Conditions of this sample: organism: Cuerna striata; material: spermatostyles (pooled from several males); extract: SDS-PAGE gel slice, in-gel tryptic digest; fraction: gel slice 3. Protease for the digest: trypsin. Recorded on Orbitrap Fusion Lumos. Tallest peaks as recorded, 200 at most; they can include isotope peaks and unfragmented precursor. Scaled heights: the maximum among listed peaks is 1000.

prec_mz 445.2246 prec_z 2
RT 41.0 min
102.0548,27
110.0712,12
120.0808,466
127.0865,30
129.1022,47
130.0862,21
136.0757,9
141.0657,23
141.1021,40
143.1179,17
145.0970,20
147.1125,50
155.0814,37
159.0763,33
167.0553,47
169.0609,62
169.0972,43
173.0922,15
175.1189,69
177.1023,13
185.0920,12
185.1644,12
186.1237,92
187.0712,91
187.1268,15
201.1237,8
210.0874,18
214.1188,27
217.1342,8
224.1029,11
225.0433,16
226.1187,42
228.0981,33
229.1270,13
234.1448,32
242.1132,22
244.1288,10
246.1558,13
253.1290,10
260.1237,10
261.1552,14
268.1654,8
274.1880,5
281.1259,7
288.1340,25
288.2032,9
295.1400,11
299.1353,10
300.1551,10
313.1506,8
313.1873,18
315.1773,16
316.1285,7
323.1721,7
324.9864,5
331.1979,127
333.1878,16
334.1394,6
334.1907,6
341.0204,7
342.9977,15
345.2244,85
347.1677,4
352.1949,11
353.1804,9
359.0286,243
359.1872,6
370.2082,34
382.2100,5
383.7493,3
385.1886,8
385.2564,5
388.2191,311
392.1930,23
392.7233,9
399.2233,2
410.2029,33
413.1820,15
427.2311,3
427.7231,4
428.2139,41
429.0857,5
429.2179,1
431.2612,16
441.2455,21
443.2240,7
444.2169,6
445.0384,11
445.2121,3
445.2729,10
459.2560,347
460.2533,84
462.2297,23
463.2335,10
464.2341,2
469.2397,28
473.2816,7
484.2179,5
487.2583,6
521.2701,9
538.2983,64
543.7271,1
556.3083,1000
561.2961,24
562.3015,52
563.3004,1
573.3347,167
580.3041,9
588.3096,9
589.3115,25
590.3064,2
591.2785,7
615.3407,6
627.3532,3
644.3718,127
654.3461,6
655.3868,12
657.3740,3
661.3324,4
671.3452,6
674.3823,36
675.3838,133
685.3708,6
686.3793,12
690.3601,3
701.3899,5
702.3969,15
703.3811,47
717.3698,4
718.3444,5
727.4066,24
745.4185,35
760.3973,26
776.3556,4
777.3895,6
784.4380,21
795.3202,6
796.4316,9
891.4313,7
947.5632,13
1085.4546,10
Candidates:
* EGFPAGPSK - 0.99
Calculated monoisotopic mass: 888.4341 Da; Share of listed intensity explained: 59%; Cleavages seen: 8 of 8; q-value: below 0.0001; Protein match: DM10 domain-containing protein (g.18644, A0A1B6FPJ2); Protein positions: 212-220; Neutral mass: 888.435 Da; Order taken from the database: none
Identified fragments:
102.0548,a1
120.0808,imm F
127.0865,internal GP-CO
129.1022,y1-H2O
130.0862,y1-NH3
141.1021,internal PA-CO
147.1125,y1
155.0814,internal GP
159.0763,a2
169.0609,b2-H2O
169.0972,internal PA
185.0920,internal PS
187.0712,b2
224.1029,internal GPS-H2O
226.1187,internal PAG
234.1448,y2
242.1132,internal GPS
313.1506,internal AGPS
313.1873,y3-H2O
316.1285,b3-H2O
323.1721,internal PAGP
331.1979,y3
334.1394,b3
352.1949,y7²⁺
370.2082,y4-H2O
388.2191,y4
410.2029,internal PAGPS
413.1820,b4-H2O
441.2455,y5-H2O
459.2560,y5
484.2179,b5-H2O
538.2983,y6-H2O
556.3083,y6
685.3708,y7-H2O
703.3811,y7
760.3973,y8
Another precursor seems to contribute: NVLVESAR/2 at m/z 444.25, with y1 175.1189, b2 214.1188, y2 246.1558, y3 333.1878, y4 462.2297, y5 561.2961, y6 674.3823